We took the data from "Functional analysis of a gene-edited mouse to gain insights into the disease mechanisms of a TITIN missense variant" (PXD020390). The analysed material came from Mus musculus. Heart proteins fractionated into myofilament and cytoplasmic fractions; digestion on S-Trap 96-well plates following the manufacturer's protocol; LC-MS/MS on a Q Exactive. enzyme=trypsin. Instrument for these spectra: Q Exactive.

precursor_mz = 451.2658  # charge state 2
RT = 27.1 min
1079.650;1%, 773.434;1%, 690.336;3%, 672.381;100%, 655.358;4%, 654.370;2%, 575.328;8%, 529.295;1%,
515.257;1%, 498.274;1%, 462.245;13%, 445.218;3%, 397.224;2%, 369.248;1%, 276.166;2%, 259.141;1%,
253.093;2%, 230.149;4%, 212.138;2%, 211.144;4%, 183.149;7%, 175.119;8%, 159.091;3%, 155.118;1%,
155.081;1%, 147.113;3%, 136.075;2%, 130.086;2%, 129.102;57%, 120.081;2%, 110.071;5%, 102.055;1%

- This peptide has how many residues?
  Residue count: 7.

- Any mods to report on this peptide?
  No modifications to list.

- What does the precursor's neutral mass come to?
  M = (m/z − 1.00728) × 2 = 900.517 Da.

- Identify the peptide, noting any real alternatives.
  TKPIWTR
P(correct): 90%
Runners-up: KTLPSMPK (prob. 5%)

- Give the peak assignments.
  y5+ = 672.381, y3+ = 462.245, y1+ = 175.119, y4+ = 575.328, int. PI-CO = 183.149, int. PI = 211.144, b2+ = 230.149, y5-NH3+ = 655.358, y3-NH3+ = 445.218, immonium W = 159.091, int. PIW = 397.224, b2-H2O+ = 212.138, y5-H2O+ = 654.370, y2+ = 276.166, y2-NH3+ = 259.141, int. PIWT = 498.274

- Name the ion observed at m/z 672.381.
  The peak at m/z 672.381 comes from y5+, that is, the last 5 residues (PIWTR), charge 1+.

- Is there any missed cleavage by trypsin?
  There are none.